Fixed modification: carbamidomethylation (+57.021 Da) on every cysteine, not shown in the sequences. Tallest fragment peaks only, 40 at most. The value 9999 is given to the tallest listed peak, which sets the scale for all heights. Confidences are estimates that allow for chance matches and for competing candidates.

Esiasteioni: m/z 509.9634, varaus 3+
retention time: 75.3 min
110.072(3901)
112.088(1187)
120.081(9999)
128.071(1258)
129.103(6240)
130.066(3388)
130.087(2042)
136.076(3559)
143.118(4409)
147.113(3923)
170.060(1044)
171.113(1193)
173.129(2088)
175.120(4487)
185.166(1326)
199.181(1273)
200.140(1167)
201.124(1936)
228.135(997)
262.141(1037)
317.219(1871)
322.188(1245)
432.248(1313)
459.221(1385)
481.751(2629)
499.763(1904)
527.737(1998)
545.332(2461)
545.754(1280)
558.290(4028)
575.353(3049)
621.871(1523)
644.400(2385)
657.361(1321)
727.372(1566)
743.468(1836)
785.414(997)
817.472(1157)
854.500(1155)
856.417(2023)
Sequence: KDSQVVQVVLDGLK
Certainty: confident, 99%
Other candidates: -
Mods: none | Error: +1.0 ppm | Intensity explained: 33% | Bond coverage: 9 of 13 | Source protein: Importin subunit alpha-4 (KPNA3, O00505) | Position in protein: 423-436 | Organism: Homo sapiens | Order not fixed by the main ion series: K1-Q4, G12-L13
Labelled peaks: y1-H2O+ (129.103) | y1-NH3+ (130.087) | y1+ (147.113) | y3+ (317.219) | y4+ (432.248) | b4+ (459.221) | y5+ (545.332) | b5+ (558.290) | y6+ (644.400) | b6+ (657.361) | y7+ (743.468) | b7+ (785.414) | y8-NH3+ (854.500)

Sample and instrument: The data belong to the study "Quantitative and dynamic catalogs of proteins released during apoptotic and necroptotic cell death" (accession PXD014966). The sample analysed here came from Homo sapiens. Sample conditions: treatment: vehicle (DMSO); time: 7 h; method: label-free. The proteins underwent trypsin digestion. Precursors were fragmented using HCD.